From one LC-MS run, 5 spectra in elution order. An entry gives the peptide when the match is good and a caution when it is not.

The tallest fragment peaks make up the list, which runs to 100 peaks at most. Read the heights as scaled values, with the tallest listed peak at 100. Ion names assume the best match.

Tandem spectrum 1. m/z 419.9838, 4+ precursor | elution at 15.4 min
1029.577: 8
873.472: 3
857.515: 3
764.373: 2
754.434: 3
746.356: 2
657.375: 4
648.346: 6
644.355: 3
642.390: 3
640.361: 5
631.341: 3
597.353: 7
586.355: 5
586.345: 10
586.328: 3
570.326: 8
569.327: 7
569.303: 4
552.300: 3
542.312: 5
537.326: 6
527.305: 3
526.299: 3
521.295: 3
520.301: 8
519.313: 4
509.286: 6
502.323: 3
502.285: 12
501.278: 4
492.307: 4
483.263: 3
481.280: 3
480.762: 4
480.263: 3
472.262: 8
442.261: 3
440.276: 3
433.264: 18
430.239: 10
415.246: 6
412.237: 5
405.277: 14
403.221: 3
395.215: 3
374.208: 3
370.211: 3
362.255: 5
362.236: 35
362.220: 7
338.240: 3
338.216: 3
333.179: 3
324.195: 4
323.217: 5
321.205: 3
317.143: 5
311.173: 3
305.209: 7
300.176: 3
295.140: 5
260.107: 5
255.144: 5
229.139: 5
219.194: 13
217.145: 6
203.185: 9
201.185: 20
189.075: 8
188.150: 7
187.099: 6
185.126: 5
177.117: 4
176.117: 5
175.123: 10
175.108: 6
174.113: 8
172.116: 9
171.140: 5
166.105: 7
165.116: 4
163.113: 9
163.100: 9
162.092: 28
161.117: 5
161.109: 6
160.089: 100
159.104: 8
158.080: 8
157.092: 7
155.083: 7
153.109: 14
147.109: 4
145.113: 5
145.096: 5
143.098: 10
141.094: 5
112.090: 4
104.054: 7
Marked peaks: 362.236 b1 | 433.264 b2 | 405.277 a2 | 502.285 b3-H2O | 586.345 y5 | 472.262 y4-NH3 | 520.301 b3 | 1029.577 y10 | 104.054 immonium M | 569.327 y5-NH3 | 415.246 y3-NH3 | 260.107 internal AGM | 640.361 y6-NH3 | 492.307 a3 | 657.375 y6 | 631.341 b4-NH3
Call: [iTRAQ8plex]-GASQAGMLAPGTRR
Reliability: fairly high, 85%
Other possibilities: another sequence or form - very low, 15%
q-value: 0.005 | Protein match: Calponin-3 (Cnn3, Q9DAW9) | Organism: Mus musculus

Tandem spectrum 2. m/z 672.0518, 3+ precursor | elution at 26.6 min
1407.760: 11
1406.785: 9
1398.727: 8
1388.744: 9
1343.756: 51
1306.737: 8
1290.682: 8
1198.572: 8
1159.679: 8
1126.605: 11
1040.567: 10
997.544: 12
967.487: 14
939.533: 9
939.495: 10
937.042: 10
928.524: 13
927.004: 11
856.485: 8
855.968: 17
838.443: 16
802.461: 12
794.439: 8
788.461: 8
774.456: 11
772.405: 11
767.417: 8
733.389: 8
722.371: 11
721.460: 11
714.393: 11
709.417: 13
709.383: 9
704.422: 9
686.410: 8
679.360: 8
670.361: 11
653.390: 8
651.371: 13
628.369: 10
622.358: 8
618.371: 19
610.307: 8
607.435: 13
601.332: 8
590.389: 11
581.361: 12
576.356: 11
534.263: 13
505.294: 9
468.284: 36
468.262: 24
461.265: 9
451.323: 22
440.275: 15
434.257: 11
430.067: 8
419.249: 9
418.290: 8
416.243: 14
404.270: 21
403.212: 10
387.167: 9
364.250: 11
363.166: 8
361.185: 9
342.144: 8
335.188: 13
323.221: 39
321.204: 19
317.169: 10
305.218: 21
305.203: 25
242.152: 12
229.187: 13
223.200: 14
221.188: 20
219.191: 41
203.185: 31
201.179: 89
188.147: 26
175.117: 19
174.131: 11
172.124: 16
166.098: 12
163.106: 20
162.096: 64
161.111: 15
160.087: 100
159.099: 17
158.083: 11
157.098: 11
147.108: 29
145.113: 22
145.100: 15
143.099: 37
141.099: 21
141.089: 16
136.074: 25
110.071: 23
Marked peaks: 468.284 b1 | 136.074 immonium Y | 451.323 y1 | 440.275 a1 | 967.487 b5 | 709.417 b3 | 581.361 b2 | 1407.760 b9 | 721.460 y3 | 590.389 y2-NH3 | 704.422 y3-NH3 | 1159.679 y7-NH3
Call: [iTRAQ8plex]-YLQEEVNINRK[iTRAQ8plex]
Reliability: fairly high, 90%
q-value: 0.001 | Protein match: Septin-9 (Septin9, Q80UG5) | Organism: Mus musculus

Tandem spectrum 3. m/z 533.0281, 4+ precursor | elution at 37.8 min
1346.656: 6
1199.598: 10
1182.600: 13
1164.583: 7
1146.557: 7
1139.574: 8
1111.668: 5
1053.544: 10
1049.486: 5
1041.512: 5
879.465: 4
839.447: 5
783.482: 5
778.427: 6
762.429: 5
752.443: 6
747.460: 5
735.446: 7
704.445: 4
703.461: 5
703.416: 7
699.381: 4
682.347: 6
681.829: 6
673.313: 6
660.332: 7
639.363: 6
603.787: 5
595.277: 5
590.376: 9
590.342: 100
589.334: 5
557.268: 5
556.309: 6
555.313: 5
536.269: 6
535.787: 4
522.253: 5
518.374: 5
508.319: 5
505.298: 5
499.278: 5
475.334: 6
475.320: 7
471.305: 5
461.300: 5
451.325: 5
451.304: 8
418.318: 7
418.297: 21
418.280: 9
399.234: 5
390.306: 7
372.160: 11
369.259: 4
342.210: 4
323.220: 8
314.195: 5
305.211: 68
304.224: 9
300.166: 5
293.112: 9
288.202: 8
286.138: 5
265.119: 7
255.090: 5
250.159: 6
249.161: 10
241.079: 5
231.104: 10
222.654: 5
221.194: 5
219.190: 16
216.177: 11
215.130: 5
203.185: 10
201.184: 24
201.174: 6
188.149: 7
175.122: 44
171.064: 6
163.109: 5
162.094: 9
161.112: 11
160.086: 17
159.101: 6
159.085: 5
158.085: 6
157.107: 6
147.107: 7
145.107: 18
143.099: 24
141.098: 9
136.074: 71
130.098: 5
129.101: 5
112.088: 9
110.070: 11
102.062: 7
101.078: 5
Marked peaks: 590.342 b3 | 136.074 immonium Y | 305.211 cleaved tag | 175.122 y1 | 418.297 b1 | 112.088 immonium R-NH3 | 390.306 a1 | 475.320 b2 | 703.416 b4 | 157.107 y1-H2O | 314.195 y2-NH3 | 399.234 internal REL | 222.654 y3^2 | 286.138 internal GDL
Call: [iTRAQ8plex]-LGDLYEEEM[Oxidation]RELRR
Reliability: fairly high, 90%
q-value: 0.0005 | Protein match: Vimentin (Vim, P20152) | Organism: Mus musculus

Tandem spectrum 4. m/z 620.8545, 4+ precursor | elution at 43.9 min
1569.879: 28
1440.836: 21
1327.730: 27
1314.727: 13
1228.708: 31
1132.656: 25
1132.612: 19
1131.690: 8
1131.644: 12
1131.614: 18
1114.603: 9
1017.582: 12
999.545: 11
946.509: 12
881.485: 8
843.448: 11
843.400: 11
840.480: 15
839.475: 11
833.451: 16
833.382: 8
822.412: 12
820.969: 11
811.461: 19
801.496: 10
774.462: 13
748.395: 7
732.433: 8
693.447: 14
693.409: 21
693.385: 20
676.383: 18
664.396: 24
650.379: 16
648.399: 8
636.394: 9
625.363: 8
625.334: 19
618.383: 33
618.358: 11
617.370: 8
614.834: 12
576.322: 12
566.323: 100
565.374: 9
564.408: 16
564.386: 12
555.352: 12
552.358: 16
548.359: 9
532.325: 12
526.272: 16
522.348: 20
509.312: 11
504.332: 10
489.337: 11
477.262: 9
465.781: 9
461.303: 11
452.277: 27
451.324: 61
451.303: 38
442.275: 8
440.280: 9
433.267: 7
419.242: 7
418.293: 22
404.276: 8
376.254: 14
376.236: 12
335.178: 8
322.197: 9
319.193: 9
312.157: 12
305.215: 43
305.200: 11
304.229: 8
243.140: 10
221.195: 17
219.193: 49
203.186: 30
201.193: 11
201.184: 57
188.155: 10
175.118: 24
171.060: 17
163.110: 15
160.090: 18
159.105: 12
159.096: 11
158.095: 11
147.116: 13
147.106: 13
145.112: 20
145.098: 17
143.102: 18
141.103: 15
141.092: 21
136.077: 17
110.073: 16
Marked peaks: 566.323 b7^2 | 451.324 y1 | 618.383 y3-H2O | 1228.708 b8 | 1569.879 b11 | 1327.730 b9 | 664.396 b9^2 | 1440.836 b10 | 693.409 y4 | 522.348 y2 | 676.383 y4-NH3 | 840.480 y5 | 1017.582 b6 | 1131.644 b7 | 509.312 b6^2 | 820.969 b12^2 | 618.358 y9-NH3^2 | 1114.603 b7-NH3 | 465.781 b5^2 | 636.394 y3
Call: [iTRAQ8plex]-DRLLQSNPVLEAFGNAK[iTRAQ8plex]
Reliability: high, 99%
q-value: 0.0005 | Protein match: Unconventional myosin-Ic (Myo1c, Q9WTI7) | Organism: Mus musculus

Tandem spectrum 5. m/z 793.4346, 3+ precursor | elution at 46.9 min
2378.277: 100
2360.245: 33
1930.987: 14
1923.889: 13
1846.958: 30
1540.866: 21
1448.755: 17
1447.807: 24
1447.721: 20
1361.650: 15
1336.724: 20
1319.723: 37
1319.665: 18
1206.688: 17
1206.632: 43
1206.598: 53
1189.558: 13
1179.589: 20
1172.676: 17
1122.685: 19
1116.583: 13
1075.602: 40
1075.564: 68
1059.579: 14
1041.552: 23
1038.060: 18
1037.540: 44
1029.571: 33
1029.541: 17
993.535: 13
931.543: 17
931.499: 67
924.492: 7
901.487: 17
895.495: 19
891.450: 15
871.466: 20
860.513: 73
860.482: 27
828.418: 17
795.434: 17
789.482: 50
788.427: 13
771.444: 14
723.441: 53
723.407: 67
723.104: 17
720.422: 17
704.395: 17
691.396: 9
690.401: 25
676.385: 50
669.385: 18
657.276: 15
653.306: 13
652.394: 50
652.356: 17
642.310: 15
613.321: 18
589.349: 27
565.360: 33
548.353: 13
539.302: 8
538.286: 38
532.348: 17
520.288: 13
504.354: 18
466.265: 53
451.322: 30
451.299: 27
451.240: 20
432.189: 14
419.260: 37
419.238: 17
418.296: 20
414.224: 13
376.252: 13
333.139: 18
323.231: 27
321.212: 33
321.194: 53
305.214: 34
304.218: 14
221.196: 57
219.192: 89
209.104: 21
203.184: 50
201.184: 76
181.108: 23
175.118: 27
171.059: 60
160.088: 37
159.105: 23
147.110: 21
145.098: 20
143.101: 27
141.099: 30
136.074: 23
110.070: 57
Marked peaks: none
Call: no confident match

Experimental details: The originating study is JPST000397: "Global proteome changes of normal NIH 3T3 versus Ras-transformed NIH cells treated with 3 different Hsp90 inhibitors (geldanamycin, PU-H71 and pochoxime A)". Sample from Mus musculus. The sample: material: cultured fibroblast cells; time: 24 h treatment; medium: DMEM with 10% fetal bovine serum; mixed in run: normal NIH-3T3 and Ras-transformed NIH-3T3 cells treated with vehicle (DMSO), geldanamycin, PU-H71 or pochoxime A. The proteins had been digested by trypsin. The mass spectrometer used for acquisition was TripleTOF 5600.